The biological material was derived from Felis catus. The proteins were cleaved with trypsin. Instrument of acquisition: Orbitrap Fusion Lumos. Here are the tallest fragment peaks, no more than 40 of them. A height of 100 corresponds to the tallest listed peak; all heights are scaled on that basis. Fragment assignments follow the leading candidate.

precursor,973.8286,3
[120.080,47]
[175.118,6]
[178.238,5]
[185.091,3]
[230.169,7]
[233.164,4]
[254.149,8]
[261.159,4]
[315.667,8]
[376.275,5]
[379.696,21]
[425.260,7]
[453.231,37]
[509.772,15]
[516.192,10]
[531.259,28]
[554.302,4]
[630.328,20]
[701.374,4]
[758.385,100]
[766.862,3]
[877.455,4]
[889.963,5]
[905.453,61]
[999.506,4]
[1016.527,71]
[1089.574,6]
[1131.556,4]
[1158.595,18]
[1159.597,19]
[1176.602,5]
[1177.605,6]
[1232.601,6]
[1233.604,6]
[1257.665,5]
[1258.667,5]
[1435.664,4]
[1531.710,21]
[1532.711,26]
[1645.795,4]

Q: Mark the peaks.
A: b5+ (758.385), y8+ (1016.527), b6+ (905.453), imm. F (120.080), b3+ (531.259), y13+ isotope (1532.711), y13+ (1531.710), b4+ (630.328), b9-H2O+ isotope (1159.597), b9-H2O+ (1158.595), int(PSDTD) (516.192), whole tag (230.169), y3+ (425.260), y10+ isotope (1233.604), y10+ (1232.601), b8+ (1089.574), y1+ (175.118), b9+ isotope (1177.605), b10-H2O+ isotope (1258.667), b9+ (1176.602), b10-H2O+ (1257.665), y8-NH3+ (999.506), a6+ (877.455), int(FL) (261.159), y4+ (554.302), int(FL-CO) (233.164), y9+ (1131.556), y5+ (701.374), int(PS) (185.091)

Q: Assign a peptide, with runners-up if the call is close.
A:
1. (+229.16)-DADVQFLASVLPSDTDPAFFEHLR, very high, 99%

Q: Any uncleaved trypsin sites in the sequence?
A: No missed sites.

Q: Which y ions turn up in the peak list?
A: y1, y3, y4, y5, y8, y9, y10 and y13.